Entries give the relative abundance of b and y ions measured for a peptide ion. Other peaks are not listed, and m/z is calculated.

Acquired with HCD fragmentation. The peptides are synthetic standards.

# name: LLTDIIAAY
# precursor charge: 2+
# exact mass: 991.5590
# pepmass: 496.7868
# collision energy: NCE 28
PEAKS
182.081   100 = y1+
227.175   7 = b2+
253.118   31 = y2+
324.155   6 = y3+
437.239   3 = y4+
443.250   16 = b4+
556.334   21 = b5+
669.418   16 = b6+
740.455   14 = b7+

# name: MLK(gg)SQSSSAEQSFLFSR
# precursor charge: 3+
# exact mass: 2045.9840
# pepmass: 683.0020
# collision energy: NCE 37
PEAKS
175.119   39 = y1+
245.132   23 = b2+
262.151   28 = y2+
409.219   58 = y3+
487.270   25 = b3+
522.303   56 = y4+
574.302   5 = b4+
669.372   53 = y5+
702.360   6 = b5+
756.404   100 = y6+
884.462   55 = y7+
1013.505   35 = y8+
1084.542   18 = y9+
1171.574   14 = y10+
1258.606   6 = y11+

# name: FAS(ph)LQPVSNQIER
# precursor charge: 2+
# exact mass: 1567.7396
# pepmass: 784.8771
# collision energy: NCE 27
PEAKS
175.119   2 = y1+
219.113   2 = b2+
304.162   2 = y2+
386.111   3 = b3+
417.246   1 = y3+
471.754   4 = y8++
535.783   1 = y9++
545.304   1 = y4+
627.254   6 = b5+
659.347   3 = y5+
746.379   12 = y6+
845.448   3 = y7+
942.500   100 = y8+
1070.559   14 = y9+
1183.643   2 = y10+

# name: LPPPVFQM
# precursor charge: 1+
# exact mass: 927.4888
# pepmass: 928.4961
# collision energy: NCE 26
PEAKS
211.144   8 = b2+
308.197   5 = b3+
504.318   10 = b5+
621.307   4 = y5+
651.386   13 = b6+
718.359   100 = y6+
779.445   11 = b7+
815.412   50 = y7+